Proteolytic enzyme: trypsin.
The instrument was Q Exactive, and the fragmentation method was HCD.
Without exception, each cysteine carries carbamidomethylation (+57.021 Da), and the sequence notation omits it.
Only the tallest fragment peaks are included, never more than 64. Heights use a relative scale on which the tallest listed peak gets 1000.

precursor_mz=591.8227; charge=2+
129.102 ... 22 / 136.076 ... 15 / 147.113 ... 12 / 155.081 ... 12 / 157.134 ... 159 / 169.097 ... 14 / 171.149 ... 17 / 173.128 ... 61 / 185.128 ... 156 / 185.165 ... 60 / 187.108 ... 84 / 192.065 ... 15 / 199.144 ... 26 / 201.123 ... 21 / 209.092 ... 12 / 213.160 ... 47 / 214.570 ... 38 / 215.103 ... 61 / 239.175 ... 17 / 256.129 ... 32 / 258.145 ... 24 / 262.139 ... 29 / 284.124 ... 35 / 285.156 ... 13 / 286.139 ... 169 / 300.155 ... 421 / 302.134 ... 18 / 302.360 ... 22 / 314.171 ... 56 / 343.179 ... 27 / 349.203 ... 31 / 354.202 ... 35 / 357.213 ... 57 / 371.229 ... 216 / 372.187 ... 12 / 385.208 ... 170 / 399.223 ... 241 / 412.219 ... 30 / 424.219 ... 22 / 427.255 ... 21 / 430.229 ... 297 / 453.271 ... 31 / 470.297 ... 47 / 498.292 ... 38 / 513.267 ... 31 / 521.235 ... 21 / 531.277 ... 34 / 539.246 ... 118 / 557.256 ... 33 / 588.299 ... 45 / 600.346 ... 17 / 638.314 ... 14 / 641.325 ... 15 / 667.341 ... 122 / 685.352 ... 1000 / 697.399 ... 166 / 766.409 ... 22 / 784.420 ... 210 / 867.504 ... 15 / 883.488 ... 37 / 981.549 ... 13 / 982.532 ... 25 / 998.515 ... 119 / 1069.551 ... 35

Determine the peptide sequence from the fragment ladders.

Charge 2+ and m/z 591.8227 put the neutral mass of the precursor at 1181.631 Da.

Stepping through the y ions from the C-terminus, beginning from water plus a proton (19.018):
y1 147.113: +128.095 = K
y2 262.139: +115.026 = D
y4 430.229: +168.090 = tentatively A + P, order unknown
y5 531.277: +101.048 = T
y6 588.299: +57.022 = G
y7 685.352: +97.053 = P
y8 784.420: +99.068 = V
y9 883.488: +99.068 = V
y10 998.515: +115.027 = D
y11 1069.551: +71.036 = A
Difference between MH+ and the last y ion: 113.09 = L/I

b series | from N-terminus | start H+ (1.007):
b2 185.128: +184.121 = tentatively A + L/I, order unknown
b3 300.155: +115.027 = D
b4 399.223: +99.068 = V
b5 498.292: +99.069 = V

What the steps support is LADVVPGT[168.090]DK; they leave the rest open. I and L are not distinguished.

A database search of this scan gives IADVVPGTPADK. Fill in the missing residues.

168.090 = PA (calculated 168.090)
The peptide's calculated mass is 1181.629 Da.

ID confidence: near certain
Assigned peaks: 129.102 (y1-H2O) | 147.113 (y1) | 155.081 (int PG) | 157.134 (a2) | 169.097 (int PA) | 171.149 (int VV-CO) | 185.128 (b2) | 187.108 (int DV-CO) | 199.144 (int VV) | 215.103 (int DV) | 256.129 (int PGT) | 262.139 (y2) | 284.124 (int PAD) | 286.139 (y6-NH3^2) | 300.155 (b3) | 314.171 (int DVV) | 343.179 (y7^2) | 371.229 (a4) | 385.208 (int ADVV) | 399.223 (b4) | 412.219 (y4-H2O) | 424.219 (int PGTPA) | 430.229 (y4) | 470.297 (a5) | 498.292 (b5) | 513.267 (y5-H2O) | 531.277 (y5) | 539.246 (int PGTPAD) | 588.299 (y6) | 667.341 (y7-H2O) | 685.352 (y7) | 766.409 (y8-H2O) | 784.420 (y8) | 883.488 (y9) | 998.515 (y10) | 1069.551 (y11)